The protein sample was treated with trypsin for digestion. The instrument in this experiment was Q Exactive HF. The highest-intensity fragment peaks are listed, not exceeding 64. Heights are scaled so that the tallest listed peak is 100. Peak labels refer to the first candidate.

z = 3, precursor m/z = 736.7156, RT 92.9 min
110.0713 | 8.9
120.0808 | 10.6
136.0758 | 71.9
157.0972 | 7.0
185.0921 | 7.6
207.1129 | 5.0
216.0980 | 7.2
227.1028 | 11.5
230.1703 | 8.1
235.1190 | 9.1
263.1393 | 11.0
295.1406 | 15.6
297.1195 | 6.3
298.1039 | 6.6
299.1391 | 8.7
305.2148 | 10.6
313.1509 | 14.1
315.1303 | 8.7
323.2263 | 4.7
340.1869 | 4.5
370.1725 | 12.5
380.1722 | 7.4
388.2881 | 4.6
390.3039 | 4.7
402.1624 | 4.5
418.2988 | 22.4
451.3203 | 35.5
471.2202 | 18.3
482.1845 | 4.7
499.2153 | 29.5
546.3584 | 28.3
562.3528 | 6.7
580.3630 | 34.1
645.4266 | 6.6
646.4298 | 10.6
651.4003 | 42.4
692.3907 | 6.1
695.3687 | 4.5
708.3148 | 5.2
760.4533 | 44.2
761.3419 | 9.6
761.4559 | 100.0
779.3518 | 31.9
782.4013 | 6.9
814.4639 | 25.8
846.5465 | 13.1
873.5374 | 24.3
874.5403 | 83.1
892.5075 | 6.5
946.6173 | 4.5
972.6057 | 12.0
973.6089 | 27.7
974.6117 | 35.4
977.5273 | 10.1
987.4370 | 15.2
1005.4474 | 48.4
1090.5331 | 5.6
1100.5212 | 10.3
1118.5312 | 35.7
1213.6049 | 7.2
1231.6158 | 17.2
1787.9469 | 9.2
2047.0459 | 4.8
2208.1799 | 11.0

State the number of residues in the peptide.
The peptide has 15 residues.

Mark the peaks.
451.3203 (y(1) +K[TMTpro]), 580.3630 (y(2) +E), 651.4003 (y(3) +A), 814.4639 (y(4) +Y), 977.5273 (y(5) +Y), 235.1190 (b(2) +HP), 708.3148 (b(5) +YFY), 779.3518 (b(6) +A), 1005.4474 (b(8) +PE), 1118.5312 (b(9) +L), 1231.6158 (b(10) +L), 562.3528 (y(2)-H2O), 380.1722 (b(3)-H2O), 761.3419 (b(6)-H2O), 987.4370 (b(8)-H2O), 1100.5212 (b(9)-H2O), 1213.6049 (b(10)-H2O), 1090.5331 (a(9)), 340.1869 (int PEL), 110.0713 (imm H), 120.0808 (imm F), 136.0758 (imm Y), 305.2148 (intact tag)

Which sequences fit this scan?
HPYFYAPELLYYAEK[TMTpro]
P(correct): 99%

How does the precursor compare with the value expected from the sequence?
Error in ppm: -0.6 (calculated m/z 736.7161).

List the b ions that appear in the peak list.
b2, b5, b6, b8, b9 and b10.

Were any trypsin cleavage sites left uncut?
None were missed.